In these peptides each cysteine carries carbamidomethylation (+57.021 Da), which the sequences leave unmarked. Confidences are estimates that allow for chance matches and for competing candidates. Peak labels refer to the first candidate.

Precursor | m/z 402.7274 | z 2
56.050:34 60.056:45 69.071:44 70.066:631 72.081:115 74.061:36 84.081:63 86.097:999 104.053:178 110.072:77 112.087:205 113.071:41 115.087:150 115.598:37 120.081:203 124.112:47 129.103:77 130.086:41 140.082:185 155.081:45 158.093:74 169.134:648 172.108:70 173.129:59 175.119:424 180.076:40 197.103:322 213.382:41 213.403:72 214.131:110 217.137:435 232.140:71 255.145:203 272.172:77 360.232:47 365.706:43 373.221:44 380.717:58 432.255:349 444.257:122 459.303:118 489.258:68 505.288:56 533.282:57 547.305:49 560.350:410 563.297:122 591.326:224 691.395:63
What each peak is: y_1 175.119 | y_2 272.172 | y_3 373.221 | y_4 444.257 | y_5 591.326 | b_2 214.131 | b_5 533.282 | y_1-NH3 158.093 | y_2-NH3 255.145 | y_6-NH3 2+ 365.706 | b_2-NH3 197.103 | a_5 505.288 | immonium P 70.066 | immonium T 74.061 | immonium R-NH3 112.087 | immonium F 120.081
Top hit: GRFATPR
How sure: confident
Calculated mass: 803.4402 Da | Precursor mass error: +0.0 ppm | Bonds covered: 5 of 6 | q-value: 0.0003 | Order not shown by the fragments: G1-R2

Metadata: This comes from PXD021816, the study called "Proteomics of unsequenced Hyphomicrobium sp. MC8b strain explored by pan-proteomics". The origin of the sample is Hyphomicrobium sp. MC8b. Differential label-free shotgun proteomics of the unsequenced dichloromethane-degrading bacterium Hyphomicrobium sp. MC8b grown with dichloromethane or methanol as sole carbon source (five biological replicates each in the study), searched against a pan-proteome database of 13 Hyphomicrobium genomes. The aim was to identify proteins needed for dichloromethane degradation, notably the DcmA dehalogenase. Sample details: strain: MC8b; material: cells; medium: mineral minimal medium; time: exponential phase; genome: PRJEB40967. The peptides come from proteins digested with trypsin. What were the spectra measured on? Q Exactive HF.